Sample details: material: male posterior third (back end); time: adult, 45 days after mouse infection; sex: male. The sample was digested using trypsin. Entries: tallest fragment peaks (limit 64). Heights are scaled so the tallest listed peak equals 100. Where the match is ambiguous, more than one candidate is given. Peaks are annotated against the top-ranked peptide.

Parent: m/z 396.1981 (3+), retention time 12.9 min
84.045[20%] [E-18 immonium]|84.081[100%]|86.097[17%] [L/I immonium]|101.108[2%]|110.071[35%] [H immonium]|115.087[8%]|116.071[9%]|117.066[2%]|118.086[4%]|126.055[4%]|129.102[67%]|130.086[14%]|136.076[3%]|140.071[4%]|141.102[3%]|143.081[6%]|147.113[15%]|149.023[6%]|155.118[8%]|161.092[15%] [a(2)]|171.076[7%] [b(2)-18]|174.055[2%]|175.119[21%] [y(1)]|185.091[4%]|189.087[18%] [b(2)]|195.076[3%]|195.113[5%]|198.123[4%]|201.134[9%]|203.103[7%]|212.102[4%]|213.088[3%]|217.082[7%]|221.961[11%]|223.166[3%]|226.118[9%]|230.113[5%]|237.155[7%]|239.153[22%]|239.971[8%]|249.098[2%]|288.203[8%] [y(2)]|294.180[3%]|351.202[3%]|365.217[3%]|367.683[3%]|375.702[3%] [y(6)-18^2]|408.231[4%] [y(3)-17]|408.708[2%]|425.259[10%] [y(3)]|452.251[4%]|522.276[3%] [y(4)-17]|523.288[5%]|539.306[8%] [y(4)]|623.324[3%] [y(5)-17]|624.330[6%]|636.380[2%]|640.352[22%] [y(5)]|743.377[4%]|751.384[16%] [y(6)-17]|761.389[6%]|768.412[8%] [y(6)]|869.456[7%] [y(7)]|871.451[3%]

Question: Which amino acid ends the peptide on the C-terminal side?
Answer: Arginine (R)

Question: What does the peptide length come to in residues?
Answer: Number of residues: 10.

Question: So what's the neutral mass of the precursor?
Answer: 1185.572 Da, obtained as 3 × (m/z − 1.00728).

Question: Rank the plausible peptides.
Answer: TSETQTNHLR
Assignment confidence: 0.99
Another precursor seems to contribute: KAPQHTATGFK (3+), giving 147.113 y(1), 294.180 y(2), 351.202 y(3), 452.251 y(4), 523.288 y(5), 624.330 y(6), 761.389 y(7)